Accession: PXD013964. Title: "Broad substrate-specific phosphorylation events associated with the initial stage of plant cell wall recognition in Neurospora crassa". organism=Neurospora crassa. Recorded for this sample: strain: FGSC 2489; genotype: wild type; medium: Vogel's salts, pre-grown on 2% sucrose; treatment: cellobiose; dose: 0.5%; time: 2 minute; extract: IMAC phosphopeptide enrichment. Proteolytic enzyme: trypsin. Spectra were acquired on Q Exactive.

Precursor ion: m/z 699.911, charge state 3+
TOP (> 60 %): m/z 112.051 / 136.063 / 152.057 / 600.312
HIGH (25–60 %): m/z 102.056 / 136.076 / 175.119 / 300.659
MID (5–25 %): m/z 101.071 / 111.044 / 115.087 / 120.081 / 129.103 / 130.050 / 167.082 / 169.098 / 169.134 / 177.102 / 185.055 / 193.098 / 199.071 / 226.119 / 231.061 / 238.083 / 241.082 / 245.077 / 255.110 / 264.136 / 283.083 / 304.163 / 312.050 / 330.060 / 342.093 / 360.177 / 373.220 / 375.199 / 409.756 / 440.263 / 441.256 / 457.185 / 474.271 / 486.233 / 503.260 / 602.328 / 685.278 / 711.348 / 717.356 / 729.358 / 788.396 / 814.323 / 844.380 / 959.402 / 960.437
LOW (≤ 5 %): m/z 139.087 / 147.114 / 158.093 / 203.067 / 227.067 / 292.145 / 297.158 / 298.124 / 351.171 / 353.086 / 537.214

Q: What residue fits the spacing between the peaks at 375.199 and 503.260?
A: Delta = 128.061; match: glutamine (Q) (residue mass 128.059).

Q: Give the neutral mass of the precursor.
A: 2096.711 Da [(m/z − 1.00728) × 3].

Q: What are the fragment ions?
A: 175.119 (y1 +R); 304.163 (y2 +E); 375.199 (y3 +A); 503.260 (y4 +Q); 600.312 (y5 +P); 300.659 (y5++); 729.358 (y6 +E); 844.380 (y7 +D); 959.402 (y8 +D); 158.093 (y1-NH3); 486.233 (y4-NH3); 292.145 (y5-NH3++); 711.348 (y6-H2O); 177.102 (a2); 297.158 (int(PQA)); 101.071 (Imm-Q); 102.056 (Imm-E); 120.081 (Imm-F)

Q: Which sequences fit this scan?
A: GFS(ph)NS(ph)PMEEDDEPQAER (confident, 99%)

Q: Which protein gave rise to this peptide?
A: DnaJ family protein (NCU07414, Q7S1F9), residues 392 to 408.

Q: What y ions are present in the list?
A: y1, y2, y3, y4, y5, y6, y7 and y8.